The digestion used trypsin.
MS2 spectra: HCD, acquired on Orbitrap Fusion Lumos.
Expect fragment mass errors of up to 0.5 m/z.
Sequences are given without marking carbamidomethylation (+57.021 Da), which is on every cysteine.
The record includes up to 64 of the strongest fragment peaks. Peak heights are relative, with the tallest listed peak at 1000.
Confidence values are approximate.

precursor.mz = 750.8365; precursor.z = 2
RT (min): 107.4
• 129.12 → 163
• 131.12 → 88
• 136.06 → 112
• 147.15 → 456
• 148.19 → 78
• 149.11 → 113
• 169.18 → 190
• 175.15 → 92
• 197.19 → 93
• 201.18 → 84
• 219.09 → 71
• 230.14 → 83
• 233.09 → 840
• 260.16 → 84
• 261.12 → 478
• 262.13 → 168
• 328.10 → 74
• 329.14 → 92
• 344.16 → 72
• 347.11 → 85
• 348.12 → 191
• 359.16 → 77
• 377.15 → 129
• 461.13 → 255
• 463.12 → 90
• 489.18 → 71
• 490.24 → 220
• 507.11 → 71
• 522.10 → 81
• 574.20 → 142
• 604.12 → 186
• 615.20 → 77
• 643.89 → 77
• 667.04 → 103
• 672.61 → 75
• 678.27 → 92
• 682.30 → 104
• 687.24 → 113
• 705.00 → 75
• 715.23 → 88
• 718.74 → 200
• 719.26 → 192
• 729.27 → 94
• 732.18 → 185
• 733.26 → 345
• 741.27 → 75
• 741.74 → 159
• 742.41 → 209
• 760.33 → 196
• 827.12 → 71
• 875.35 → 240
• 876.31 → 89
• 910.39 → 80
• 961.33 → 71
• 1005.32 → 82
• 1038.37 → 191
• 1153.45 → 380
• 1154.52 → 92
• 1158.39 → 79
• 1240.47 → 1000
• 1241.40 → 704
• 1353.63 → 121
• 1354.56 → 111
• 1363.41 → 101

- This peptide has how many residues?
  Number of residues: 12.

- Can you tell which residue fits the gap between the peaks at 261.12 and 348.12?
  The difference is 87.00, which corresponds to serine (S), residue mass 87.03.

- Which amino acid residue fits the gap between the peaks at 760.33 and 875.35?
  Gap of 115.02 observed, consistent with residue mass 115.03 for aspartate (D).

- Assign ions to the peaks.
  - 147.15: y1 +K
- 347.11: y3 +AE
- 461.13: y4 +N
- 574.20: y5 +I
- 760.33: y6 +W
- 875.35: y7 +D
- 1038.37: y8 +Y
- 1153.45: y9 +D
- 1240.47: y10 +S
- 1353.63: y11 +L
- 261.12: b2 +M[Oxidation]L
- 348.12: b3 +S
- 463.12: b4 +D
- 741.27: b6 +YD
- 129.12: y1-H2O
- 329.14: y3-H2O
- 233.09: a2
- 741.74: precursor-H2O^2
- 136.06: immonium Y
- 876.31: y7 13C
- 1241.40: y10 13C

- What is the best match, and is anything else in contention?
  M[Oxidation]LSDYDWINAEK (99%)

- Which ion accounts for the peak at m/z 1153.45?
  m/z 1153.45 is identified as y9, representing the last 9 residues (DYDWINAEK), charge 1+.

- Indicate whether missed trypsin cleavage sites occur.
  Zero.

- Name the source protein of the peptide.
  Structural maintenance of chromosomes protein 2 (Smc2, Q8CG48), residues 934 to 945.

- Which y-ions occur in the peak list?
  y1, y3, y4, y5, y6, y7, y8, y9, y10 and y11.